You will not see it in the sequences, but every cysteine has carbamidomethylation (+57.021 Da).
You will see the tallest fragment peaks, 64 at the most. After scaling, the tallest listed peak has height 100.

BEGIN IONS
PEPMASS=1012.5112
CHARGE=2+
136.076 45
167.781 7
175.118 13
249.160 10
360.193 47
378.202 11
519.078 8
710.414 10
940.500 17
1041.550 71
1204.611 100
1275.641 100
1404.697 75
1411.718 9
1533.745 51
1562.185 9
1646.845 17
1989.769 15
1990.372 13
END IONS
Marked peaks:
175.118	y1 +R
710.414	y5
940.500	y7 +TE
1041.550	y8 +T
1204.611	y9 +Y
1275.641	y10 +A
1404.697	y11 +E
1533.745	y12 +E
1646.845	y13 +L
378.202	b3 +LTY
360.193	b3-18
136.076	imm(Y)
Best candidate: LTYLEEAYTTEHWLVR
Conf.: secure
Molecular formula: C94H138N22O28; Monoisotopic mass: 2023.0051 Da; Error: +1.4 ppm; Share of listed intensity explained: 89%; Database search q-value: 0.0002; Order not fixed by the main ion series: L1-Y3, T10-E11, H12-V15

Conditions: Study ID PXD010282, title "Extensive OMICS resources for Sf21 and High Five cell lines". Species listed for the study: Spodoptera frugiperda and Trichoplusia ni. Sample details: strain: High Five; material: cells; extract: tryptic peptides, high pH reversed-phase prefractionated; method: MaxQuant Andromeda peak list, HCD FTMS. Proteolysis was carried out with trypsin. The software merged each recognised isotope cluster into one peak at charge 1.